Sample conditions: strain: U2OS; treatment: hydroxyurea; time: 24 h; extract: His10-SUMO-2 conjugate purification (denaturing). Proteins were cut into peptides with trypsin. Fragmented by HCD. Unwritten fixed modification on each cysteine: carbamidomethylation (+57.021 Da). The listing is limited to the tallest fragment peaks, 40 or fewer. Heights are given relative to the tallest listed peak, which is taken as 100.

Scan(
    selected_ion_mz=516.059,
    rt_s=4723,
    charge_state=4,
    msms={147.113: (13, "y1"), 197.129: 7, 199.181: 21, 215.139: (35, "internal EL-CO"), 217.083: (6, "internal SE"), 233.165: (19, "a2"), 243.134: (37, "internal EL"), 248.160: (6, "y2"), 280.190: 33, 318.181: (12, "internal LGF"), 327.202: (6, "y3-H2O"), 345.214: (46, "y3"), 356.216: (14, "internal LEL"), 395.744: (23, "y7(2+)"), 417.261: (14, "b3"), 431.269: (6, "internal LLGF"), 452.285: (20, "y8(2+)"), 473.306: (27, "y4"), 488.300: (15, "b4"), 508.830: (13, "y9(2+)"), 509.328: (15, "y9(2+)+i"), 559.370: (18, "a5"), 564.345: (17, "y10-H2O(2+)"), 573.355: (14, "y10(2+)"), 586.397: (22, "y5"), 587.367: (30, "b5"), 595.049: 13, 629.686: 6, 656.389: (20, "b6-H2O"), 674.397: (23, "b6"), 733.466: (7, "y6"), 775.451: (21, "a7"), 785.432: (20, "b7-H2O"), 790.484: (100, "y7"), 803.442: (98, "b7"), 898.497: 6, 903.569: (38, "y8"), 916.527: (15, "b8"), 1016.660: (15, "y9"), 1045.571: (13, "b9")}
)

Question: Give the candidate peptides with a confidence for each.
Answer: FIRAVSELELLGFIKPTK
Chance of being right: 0.99

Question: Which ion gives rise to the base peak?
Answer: The identity of the m/z 790.484 peak is y7: the last 7 residues (GFIKPTK), charge 1+.

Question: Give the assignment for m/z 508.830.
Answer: The identity of the m/z 508.830 peak is y9(2+): the last 9 residues (LLGFIKPTK), charge 2+.

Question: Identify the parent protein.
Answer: Origin recognition complex subunit 3 (ORC3, Q9UBD5), residues 680 to 697.

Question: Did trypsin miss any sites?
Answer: 1, C-terminal to R3.